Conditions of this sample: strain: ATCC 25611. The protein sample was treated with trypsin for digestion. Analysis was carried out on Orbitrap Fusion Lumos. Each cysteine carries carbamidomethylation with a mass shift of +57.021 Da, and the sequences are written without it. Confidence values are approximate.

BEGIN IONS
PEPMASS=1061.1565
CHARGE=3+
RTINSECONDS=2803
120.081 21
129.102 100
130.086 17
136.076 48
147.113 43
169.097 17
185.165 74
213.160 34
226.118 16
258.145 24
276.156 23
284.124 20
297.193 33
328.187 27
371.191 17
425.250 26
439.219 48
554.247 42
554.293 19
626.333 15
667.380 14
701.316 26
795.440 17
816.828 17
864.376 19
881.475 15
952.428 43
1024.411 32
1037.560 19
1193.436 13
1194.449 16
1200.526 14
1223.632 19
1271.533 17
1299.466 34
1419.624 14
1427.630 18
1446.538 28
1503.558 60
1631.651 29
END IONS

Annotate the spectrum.
ion	m/z
y(1)	147.113
y(2)	276.156
y(3)	439.219
y(4)	554.247
y(5)	701.316
y(6)	864.376
y(7)	1024.411
y(9)	1299.466
y(10)	1446.538
y(11)	1503.558
y(12)	1631.651
y(23)²⁺	1427.630
b(2)	213.160
b(3)	328.187
b(8)	881.475
b(11)²⁺	626.333
y(1)-H2O	129.102
y(1)-NH3	130.086
y(2)-H2O	258.145
a(2)	185.165
int(PA)	169.097
int(DPA)	284.124
int(PAK)	297.193
int(QEL)	371.191
int(PAKQ)	425.250
int(PAKQE)	554.293
int(PAKQEL)	667.380
F immonium	120.081
Y immonium	136.076

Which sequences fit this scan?
1) VLDPAKQELQELADKGFCDCYFDYEK	99%